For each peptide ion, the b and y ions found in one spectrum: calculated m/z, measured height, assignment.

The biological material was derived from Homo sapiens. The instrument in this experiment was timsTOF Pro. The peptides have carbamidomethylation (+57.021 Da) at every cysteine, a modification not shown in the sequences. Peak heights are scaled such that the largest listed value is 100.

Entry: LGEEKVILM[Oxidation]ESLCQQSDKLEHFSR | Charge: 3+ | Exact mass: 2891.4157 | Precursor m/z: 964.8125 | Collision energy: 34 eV
429.198; 24 "b(4)"
458.754; 91 "y(7)^2"
515.286; 54 "b(9)^2"
675.321; 57 "y(5)"
687.842; 100 "y(11)^2"
759.881; 62 "b(13)^2"
788.405; 24 "y(6)"
867.915; 40 "y(14)^2"
887.939; 35 "b(15)^2"
932.436; 72 "y(15)^2"
1031.527; 35 "y(8)"
1053.016; 76 "b(18)^2"
1109.558; 74 "b(19)^2"
1174.080; 31 "b(20)^2"
1242.609; 40 "b(21)^2"

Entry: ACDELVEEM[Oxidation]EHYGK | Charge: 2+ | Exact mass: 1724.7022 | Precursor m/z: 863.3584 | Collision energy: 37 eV
367.198; 100 "y(3)"
476.145; 49 "b(4)"
504.257; 49 "y(4)"
589.229; 29 "b(5)"
633.299; 35 "y(5)"
688.297; 65 "b(6)"
780.334; 76 "y(6)"
909.377; 39 "y(7)"
1038.420; 41 "y(8)"

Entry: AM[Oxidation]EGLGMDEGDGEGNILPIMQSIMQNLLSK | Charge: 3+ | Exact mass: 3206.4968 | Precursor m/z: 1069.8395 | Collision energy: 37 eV
234.145; 74 "y(2)"
347.229; 57 "y(3)"
405.144; 100 "b(4)"
751.907; 60 "y(13)^2"

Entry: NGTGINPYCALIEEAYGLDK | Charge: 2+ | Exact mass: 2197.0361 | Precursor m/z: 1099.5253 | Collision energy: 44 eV
262.140; 99 "y(2)"
330.141; 100 "b(4)"
432.245; 79 "y(4)"
443.225; 58 "b(5)"
557.268; 86 "b(6)"
595.309; 48 "y(5)"
654.321; 50 "b(7)"
666.346; 74 "y(6)"
795.388; 73 "y(7)"
924.431; 60 "y(8)"
1037.515; 40 "y(9)"
1161.536; 76 "b(11)"
1221.636; 41 "y(11)"
1274.620; 55 "b(12)"
1381.667; 47 "y(12)"

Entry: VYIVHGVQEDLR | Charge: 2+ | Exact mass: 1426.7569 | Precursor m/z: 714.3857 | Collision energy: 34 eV
263.139; 46 "b(2)"
288.203; 56 "y(2)"
376.223; 100 "b(3)"
403.230; 52 "y(3)"
612.350; 46 "b(5)"
660.331; 61 "y(5)"
669.372; 53 "b(6)"
759.400; 63 "y(6)"
816.421; 39 "y(7)"
896.499; 48 "b(8)"
953.480; 52 "y(8)"
1052.548; 38 "y(9)"

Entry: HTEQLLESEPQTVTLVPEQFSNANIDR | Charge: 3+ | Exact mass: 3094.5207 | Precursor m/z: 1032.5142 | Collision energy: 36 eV
645.807; 100 "y(11)^2"
646.810; 88 "b(11)^2"
695.341; 36 "y(12)^2"
697.333; 60 "b(12)^2"
702.353; 34 "y(6)"
789.385; 51 "y(7)"
797.391; 44 "b(14)^2"
853.933; 47 "b(15)^2"
903.468; 60 "b(16)^2"
1015.021; 12 "y(18)^2"
1067.500; 23 "b(9)"
1290.607; 38 "y(11)"

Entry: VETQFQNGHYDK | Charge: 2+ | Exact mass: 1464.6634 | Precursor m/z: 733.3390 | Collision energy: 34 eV
619.283; 61 "y(5)"
733.326; 84 "y(6)"
733.352; 100 "b(6)"
861.385; 46 "y(7)"
1008.453; 52 "y(8)"
1136.512; 46 "y(9)"

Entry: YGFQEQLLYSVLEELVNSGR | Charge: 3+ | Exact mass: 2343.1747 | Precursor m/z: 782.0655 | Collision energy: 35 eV
433.215; 48 "y(4)"
508.772; 50 "y(9)^2"
532.284; 100 "y(5)"
558.306; 5 "y(10)^2"
625.262; 39 "b(5)"
645.368; 32 "y(6)"
753.320; 28 "b(6)"
774.410; 11 "y(7)"
866.404; 52 "b(7)"
903.453; 41 "y(8)"
979.488; 14 "b(8)"
1016.537; 19 "y(9)"
1115.605; 48 "y(10)"

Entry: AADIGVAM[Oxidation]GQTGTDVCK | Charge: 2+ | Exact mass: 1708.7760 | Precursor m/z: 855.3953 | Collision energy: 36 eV
258.108; 83 "b(3)"
371.193; 53 "b(4)"
406.212; 86 "y(3)"
428.214; 87 "b(5)"
527.282; 87 "b(6)"
598.320; 90 "b(7)"
622.286; 66 "y(5)"
679.308; 54 "y(6)"
745.355; 17 "b(8)"
780.356; 100 "y(7)"
908.414; 40 "y(8)"
930.435; 40 "b(10)"
965.436; 53 "y(9)"
1031.483; 46 "b(11)"
1183.508; 49 "y(11)"
1282.577; 41 "y(12)"
1339.598; 7 "y(13)"

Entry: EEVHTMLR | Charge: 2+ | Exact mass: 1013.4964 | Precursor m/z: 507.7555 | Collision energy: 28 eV
288.203; 90 "y(2)"
419.243; 41 "y(3)"
520.291; 44 "y(4)"
596.267; 100 "b(5)"
727.308; 36 "b(6)"
840.392; 63 "b(7)"

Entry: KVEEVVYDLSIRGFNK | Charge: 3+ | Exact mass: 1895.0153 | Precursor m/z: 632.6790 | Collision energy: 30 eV
467.777; 84 "y(8)^2"
525.291; 100 "y(9)^2"
585.324; 39 "b(5)"
606.822; 58 "y(10)^2"
656.356; 79 "y(11)^2"
684.393; 44 "b(6)"
705.891; 49 "y(12)^2"
734.431; 45 "y(6)"
770.412; 83 "y(13)^2"
818.441; 67 "b(14)^2"
821.463; 79 "y(7)"
834.933; 75 "y(14)^2"
847.456; 44 "b(7)"
875.462; 35 "b(15)^2"
884.467; 60 "y(15)^2"
934.547; 28 "y(8)"
962.483; 23 "b(8)"
1075.567; 27 "b(9)"
1212.637; 18 "y(10)"
1311.706; 33 "y(11)"

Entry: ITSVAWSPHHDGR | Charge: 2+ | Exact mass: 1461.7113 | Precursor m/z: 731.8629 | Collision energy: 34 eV
347.167; 66 "y(3)"
472.277; 79 "b(5)"
484.226; 14 "y(4)"
621.285; 63 "y(5)"
718.338; 72 "y(6)"
805.370; 100 "y(7)"
991.449; 8 "y(8)"
1062.486; 36 "y(9)"